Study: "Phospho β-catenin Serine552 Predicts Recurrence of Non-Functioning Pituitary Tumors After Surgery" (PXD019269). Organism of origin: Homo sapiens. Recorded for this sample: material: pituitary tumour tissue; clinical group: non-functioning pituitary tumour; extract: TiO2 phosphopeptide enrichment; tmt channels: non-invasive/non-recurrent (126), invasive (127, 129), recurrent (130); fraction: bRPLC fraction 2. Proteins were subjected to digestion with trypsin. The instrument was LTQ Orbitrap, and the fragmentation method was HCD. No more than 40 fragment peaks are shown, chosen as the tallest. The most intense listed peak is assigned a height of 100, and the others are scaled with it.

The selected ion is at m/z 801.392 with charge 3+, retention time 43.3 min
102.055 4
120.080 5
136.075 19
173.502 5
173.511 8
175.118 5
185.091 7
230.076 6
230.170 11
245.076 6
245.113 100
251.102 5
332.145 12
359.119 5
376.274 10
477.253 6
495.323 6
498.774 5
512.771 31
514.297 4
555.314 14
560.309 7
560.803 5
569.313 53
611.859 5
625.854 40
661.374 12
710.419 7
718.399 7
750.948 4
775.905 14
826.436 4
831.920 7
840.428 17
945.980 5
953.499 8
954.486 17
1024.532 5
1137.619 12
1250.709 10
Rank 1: HK[+229.1629]QNSEALIANDELDYSPE
How sure: 0.99
Chemical formula: C100[13C]4H161N26[15N]O38
Monoisotopic mass: 2401.1600 Da
Intensity explained: 85%
Bonds covered: 12 of 18
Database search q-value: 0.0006
Identified fragments:
245.11  y2
332.15  y3
495.32  b2
953.50  b6
477.25  b6^2
1024.53  b7
512.77  b7^2
1137.62  b8
569.31  b8^2
1250.71  b9
625.85  b9^2
661.37  b10^2
718.40  b11^2
775.91  b12^2
840.43  b13^2
954.49  b15^2
560.31  b8-H2O^2
560.80  b8-NH3^2
831.92  b13-NH3^2
945.98  b15-NH3^2
185.09  SP internal
230.08  ND internal
245.08  DE internal
251.10  YS internal
359.12  NDE internal
102.06  imm. E
136.08  imm. Y
230.17  tag ion